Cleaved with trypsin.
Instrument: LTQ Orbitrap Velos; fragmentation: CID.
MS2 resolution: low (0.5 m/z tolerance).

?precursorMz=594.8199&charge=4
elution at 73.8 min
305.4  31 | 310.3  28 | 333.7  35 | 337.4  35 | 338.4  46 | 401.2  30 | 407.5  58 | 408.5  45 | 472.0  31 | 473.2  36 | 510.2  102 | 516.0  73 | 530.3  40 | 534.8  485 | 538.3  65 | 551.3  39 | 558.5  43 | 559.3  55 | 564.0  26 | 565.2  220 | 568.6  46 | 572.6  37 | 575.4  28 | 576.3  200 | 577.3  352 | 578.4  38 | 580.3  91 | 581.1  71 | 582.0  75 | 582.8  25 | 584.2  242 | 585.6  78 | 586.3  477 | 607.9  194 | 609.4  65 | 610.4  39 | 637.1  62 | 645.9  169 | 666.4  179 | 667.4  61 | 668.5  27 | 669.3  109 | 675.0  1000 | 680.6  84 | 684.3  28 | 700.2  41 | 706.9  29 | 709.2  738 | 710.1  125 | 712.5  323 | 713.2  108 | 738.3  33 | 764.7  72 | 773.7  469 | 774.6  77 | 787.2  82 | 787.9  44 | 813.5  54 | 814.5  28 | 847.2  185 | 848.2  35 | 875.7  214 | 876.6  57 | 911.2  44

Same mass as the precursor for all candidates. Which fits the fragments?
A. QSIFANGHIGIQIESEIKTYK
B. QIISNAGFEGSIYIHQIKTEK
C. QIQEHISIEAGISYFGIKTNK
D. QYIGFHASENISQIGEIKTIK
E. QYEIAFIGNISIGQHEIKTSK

B, peptide QIISNAGFEGSIYIHQIKTEK. Match counts for b and y ions: 3 for A, 18 for B, 6 for C, 3 for D and 1 for E.

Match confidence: firm
Identified fragments:
565.2: y14+++
580.3: y9++
584.2: y15+++
607.9: y16+++
645.9: y17+++
666.4: b7-H2O
675.0: y18+++
680.6: y11++
684.3: b7
709.2: y12++
712.5: y19+++
773.7: y13++
847.2: y14++
875.7: y15++